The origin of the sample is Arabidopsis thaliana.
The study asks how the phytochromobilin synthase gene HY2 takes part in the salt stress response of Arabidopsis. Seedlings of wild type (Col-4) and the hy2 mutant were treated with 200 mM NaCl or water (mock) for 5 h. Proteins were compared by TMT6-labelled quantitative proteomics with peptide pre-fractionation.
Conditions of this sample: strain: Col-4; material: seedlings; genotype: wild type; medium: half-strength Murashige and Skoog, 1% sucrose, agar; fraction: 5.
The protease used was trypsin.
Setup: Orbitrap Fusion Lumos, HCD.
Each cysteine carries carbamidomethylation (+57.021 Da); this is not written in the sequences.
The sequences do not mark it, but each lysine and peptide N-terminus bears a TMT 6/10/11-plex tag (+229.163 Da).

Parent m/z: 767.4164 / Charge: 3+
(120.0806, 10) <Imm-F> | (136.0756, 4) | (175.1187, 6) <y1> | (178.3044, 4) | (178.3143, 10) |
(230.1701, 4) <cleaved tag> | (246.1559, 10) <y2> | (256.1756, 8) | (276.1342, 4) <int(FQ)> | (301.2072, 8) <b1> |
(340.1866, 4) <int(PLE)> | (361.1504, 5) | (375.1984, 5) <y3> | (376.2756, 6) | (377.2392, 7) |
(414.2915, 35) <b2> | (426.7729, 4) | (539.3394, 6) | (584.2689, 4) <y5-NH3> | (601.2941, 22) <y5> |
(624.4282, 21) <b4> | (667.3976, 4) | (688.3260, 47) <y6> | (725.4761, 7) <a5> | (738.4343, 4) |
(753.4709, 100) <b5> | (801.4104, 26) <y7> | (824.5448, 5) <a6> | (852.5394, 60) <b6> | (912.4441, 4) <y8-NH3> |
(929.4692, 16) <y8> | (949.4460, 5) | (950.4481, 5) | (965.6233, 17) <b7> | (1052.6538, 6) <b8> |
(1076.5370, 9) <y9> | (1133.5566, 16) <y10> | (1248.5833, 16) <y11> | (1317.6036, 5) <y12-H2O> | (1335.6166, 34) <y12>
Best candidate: ALPLEVISN[Deamidated]GFQISPEEAR
Match confidence: firm
Lower-ranked matches: -
PTMs: deamidation on N9 | Molecular formula: C100[13C]4H167N24[15N]O33 | Calculated mass: 2299.2263 Da | Precursor mass error: +0.5 ppm | Share of listed intensity explained: 88% | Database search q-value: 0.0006 | Measured neutral mass: 2299.227 Da | Order taken from the database: P3-L4, P15-E16